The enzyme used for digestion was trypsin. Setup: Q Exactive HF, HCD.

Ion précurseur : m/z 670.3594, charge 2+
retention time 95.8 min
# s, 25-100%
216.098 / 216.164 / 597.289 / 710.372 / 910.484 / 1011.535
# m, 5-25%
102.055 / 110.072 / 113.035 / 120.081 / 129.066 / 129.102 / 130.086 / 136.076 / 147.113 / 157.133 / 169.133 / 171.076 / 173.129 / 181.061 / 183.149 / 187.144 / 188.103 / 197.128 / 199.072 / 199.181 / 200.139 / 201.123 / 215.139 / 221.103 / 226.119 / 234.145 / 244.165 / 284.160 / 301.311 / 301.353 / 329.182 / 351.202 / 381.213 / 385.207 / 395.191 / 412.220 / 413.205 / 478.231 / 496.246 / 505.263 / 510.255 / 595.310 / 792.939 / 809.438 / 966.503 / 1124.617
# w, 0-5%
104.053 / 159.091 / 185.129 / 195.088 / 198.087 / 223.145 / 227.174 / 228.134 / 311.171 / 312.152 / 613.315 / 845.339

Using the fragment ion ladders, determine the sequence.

Taking the precursor at m/z 670.3594 with its charge of 2+, we get a neutral mass of 1338.704 Da.

In the y series, reading runs from the C-terminus and begins at water plus a proton (19.018):
y1 147.113: +128.095 = K
y2 234.145: +87.032 = S
y3 381.213: +147.068 = F
y4 510.255: +129.042 = E
y5 597.289: +87.034 = S
y6 710.372: +113.083 = L/I
y7 809.438: +99.066 = V
y8 910.484: +101.046 = T
y9 1011.535: +101.051 = T
y10 1124.617: +113.082 = L/I
Step from the final y ion to the whole peptide (MH+): 215.09 = perhaps N + T, or Q + S (order unknown)

With a proton (1.007) as the starting point, the b ladder from the N-terminus reads:
b2 216.098: +215.091 = perhaps N + T, or Q + S (order unknown)
b3 329.182: +113.084 = L/I

That gives <gap 215.091>LTTVLSEFSK; these steps do not settle the rest. L stands for leucine or isoleucine, which have the same mass.

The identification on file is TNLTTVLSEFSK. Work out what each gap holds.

215.091: TN, 215.091 by calculation
The peptide's calculated mass is 1338.703 Da.

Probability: 0.99
Identified fragments: 102.055 -> imm E; 120.081 -> imm F; 129.102 -> y1-H2O+; 130.086 -> y1-NH3+; 147.113 -> y1+; 173.129 -> internal TV-CO; 187.144 -> internal LT-CO; 188.103 -> a2+; 197.128 -> internal LT-H2O; 198.087 -> b2-H2O+; 199.072 -> b2-NH3+; 200.139 -> internal NL-CO; 201.123 -> internal TV; 215.139 -> internal LT; 216.098 -> b2+; 228.134 -> internal NL; 234.145 -> y2+; 311.171 -> b3-H2O+; 312.152 -> b3-NH3+; 329.182 -> b3+; 381.213 -> y3+; 412.220 -> b4-H2O+; 413.205 -> b4-NH3+; 510.255 -> y4+; 597.289 -> y5+; 613.315 -> b6-NH3+; 710.372 -> y6+; 809.438 -> y7+; 910.484 -> y8+; 1011.535 -> y9+; 1124.617 -> y10+